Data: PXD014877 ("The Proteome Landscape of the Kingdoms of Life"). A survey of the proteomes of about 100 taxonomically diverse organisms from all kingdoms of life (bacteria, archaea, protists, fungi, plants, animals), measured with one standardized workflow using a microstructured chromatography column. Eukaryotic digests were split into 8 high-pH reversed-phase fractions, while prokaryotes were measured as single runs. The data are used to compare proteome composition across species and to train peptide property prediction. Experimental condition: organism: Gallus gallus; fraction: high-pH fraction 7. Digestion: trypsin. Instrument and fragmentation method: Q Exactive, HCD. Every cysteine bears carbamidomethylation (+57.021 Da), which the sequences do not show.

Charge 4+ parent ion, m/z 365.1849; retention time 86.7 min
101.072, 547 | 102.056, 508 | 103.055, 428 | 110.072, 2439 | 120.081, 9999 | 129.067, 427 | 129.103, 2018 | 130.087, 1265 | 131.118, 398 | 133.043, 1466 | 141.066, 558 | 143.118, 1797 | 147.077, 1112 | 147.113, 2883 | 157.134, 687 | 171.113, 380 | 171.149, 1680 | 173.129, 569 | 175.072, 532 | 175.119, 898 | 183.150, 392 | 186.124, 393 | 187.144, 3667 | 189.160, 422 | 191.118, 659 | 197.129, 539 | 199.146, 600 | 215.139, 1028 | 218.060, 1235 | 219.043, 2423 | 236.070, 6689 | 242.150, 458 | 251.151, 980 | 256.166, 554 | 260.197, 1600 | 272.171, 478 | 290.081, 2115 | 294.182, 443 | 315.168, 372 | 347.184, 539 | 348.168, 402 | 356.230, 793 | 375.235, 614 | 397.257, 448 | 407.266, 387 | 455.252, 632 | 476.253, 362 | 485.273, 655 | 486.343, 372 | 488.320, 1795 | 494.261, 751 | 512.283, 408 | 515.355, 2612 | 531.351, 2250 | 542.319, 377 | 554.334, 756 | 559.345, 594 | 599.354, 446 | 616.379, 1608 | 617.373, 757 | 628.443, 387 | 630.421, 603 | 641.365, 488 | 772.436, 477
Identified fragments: 147.113 [y1] | 260.197 [y2] | 397.257 [y3] | 512.283 [y4] | 772.436 [y6] | 455.252 [y7^2] | 129.103 [y1-H2O] | 130.087 [y1-NH3] | 191.118 [a2] | 101.072 [imm. Q] | 110.072 [imm. H] | 120.081 [imm. F]
Candidates, best first:
  FADSQHFIDHLK - secure, 99%
Modified residues: none
Formula: C67H96N18O19
Calculated monoisotopic mass: 1456.7099 Da
Precursor error: +0.4 ppm
Intensity explained: 31%
From protein: Zinc finger protein 654 (ZNF654, A0A8V0XXG7)
Species: Gallus gallus
Stretches of unproven order: F1-Q5, F7-I8